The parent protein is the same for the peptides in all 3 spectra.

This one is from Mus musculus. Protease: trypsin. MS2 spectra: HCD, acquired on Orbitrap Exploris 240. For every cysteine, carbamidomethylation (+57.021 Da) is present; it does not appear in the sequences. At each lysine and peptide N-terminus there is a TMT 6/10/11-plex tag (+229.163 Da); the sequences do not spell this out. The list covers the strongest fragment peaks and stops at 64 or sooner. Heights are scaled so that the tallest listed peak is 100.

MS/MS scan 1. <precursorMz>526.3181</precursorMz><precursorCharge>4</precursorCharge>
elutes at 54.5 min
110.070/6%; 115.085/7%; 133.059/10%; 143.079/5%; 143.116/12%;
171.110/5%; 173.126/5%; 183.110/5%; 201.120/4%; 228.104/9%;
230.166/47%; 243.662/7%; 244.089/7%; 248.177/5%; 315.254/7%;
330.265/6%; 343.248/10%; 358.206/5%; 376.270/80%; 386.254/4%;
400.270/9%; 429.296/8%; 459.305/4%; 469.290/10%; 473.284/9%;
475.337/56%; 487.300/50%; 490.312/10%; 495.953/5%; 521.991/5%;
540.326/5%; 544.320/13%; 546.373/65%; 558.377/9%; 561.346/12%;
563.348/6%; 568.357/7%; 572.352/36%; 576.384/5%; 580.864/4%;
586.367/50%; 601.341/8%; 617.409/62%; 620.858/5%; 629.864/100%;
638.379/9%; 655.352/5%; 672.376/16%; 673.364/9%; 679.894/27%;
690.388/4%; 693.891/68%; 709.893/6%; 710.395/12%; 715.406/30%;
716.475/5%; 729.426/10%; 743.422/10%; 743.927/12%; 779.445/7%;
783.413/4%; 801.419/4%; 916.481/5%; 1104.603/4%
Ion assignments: y1 +K = 376.27; y2 +V = 475.34; y3 +A = 546.37; y4 +A = 617.41; y5 +V = 716.48; b1 +I = 343.25; b2 +G = 400.27; b3 +S = 487.30; b4 +V = 586.37; b5 +E = 715.41; b7++ +AK = 572.35; b8++ +D = 629.86; b9++ +Q = 693.89; b10++ +V = 743.42; b3-H2O = 469.29; b4-H2O = 568.36; b7-H2O++ = 563.35; b8-H2O++ = 620.86; a1 = 315.25; a3 = 459.31; internal AA-CO = 115.09; internal AA = 143.08; internal VA-CO = 143.12; internal VA = 171.11; internal DQ = 244.09; internal AK = 429.30; internal KD = 473.28; internal AKD = 544.32; internal KDQ = 601.34; internal AKDQ = 672.38; internal EAKD = 673.36; whole tag = 230.17; b10++ iso1 = 743.93
Top hit: IGSVEAKDQVAAVK (firm)

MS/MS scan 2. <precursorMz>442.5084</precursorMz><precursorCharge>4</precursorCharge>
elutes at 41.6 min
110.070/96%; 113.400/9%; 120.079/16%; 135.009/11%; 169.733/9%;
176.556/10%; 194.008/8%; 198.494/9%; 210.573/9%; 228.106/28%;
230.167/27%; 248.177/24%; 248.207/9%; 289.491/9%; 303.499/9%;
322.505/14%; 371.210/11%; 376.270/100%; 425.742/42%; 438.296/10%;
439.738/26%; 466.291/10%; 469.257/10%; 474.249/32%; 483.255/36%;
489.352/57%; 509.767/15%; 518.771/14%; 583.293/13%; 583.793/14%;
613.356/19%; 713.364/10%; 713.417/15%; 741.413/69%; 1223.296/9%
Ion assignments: y1 +K = 376.27; y2 +I = 489.35; b2 +VH = 466.29; b3 +F = 613.36; b4 +Q = 741.41; b4++ = 371.21; b5++ +H = 439.74; b6++ +S = 483.26; b6+++ = 322.51; b7++ +A = 518.77; b8++ +E = 583.29; b6-H2O++ = 474.25; b7-H2O++ = 509.77; a2 = 438.30; a4 = 713.42; immonium H = 110.07; immonium F = 120.08; whole tag = 230.17; b8++ iso1 = 583.79
Top hit: VHFQHSAELIK (firm)

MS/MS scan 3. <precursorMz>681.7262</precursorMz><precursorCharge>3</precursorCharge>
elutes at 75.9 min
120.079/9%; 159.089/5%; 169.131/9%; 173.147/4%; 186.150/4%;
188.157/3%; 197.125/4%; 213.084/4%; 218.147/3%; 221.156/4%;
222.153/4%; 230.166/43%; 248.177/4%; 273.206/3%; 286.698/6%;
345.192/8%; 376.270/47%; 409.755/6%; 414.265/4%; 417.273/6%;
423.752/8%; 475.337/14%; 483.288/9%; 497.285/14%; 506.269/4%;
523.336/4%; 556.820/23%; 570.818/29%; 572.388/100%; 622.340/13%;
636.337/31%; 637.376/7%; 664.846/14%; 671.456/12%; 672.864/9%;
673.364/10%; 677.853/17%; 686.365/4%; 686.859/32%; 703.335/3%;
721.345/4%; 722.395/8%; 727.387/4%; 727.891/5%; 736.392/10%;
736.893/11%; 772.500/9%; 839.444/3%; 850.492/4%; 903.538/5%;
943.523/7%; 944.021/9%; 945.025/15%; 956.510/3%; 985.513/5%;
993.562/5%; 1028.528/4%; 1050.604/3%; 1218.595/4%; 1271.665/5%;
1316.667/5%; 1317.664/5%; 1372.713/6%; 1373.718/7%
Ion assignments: y1 +K = 376.27; y2 +V = 475.34; y3 +P = 572.39; y3++ = 286.70; y4 +V = 671.46; y5 +T = 772.50; y6 +M = 903.54; y7 +F = 1050.60; b1 +D = 345.19; b4++ +GSK = 423.75; b5 +F = 993.56; b5++ = 497.29; b6++ +F = 570.82; b7 +M = 1271.67; b7++ = 636.34; b8 +T = 1372.71; b8++ = 686.86; b9++ +V = 736.39; b8-H2O++ = 677.85; b9-H2O++ = 727.39; internal VP-CO = 169.13; internal VP = 197.13; immonium F = 120.08; whole tag = 230.17; b9-H2O++ iso1 = 727.89; b9++ iso1 = 736.89; b8 iso1 = 1373.72
Top hit: DGSKFFMTVPVK (firm)

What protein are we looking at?
Inactive dipeptidyl peptidase 10 (Dpp10, Q6NXK7).

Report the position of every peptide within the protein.
DGSKFFMTVPVK (381-392), IGSVEAKDQVAAVK (620-633), VHFQHSAELIK (731-741).

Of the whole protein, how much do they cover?
37 of 797 residues; coverage 5%.